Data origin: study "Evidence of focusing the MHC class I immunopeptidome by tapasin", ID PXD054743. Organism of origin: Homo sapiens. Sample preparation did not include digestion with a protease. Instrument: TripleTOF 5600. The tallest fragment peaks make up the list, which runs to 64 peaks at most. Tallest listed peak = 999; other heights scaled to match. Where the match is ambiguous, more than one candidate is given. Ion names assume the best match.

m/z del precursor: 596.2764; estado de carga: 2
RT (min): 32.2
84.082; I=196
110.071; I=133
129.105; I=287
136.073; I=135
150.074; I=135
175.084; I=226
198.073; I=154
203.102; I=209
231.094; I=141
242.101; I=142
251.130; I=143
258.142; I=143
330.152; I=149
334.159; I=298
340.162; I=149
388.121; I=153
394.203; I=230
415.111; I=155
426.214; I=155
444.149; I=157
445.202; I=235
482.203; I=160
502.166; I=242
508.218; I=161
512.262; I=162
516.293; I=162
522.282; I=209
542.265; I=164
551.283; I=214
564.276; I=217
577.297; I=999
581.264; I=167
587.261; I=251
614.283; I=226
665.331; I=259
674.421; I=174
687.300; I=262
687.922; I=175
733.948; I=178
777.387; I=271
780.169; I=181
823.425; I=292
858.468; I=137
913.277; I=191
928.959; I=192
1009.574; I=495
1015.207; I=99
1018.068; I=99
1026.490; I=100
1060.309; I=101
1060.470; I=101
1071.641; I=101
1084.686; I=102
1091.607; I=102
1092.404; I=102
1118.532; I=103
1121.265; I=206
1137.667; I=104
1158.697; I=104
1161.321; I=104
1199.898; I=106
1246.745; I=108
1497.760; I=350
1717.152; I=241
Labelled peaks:
ion	m/z
y5	577.297
b3	388.121
b4	502.166
y7-NH3^2	394.203
precursor-CH4SO^2	564.276
precursor-H2O^2	587.261
imm K-NH3	84.082
Candidate: [-17.0265]-QEM[+15.9949]NIPEKGF
Estimated confidence: probable, 90%
Modifications: cyclisation to pyroglutamate on the N-terminus and oxidation on M3; Elemental formula: C52H78N12O18S; Calculated mass: 1190.5278 Da; Precursor error: +8.8 ppm; Intensity explained: 19%; Backbone bonds with an ion: 3 of 9; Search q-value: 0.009; Protein: Pogo transposable element with KRAB domain (POGK, Q9P215); Position in protein: 294-303; Measured neutral mass: 1190.538 Da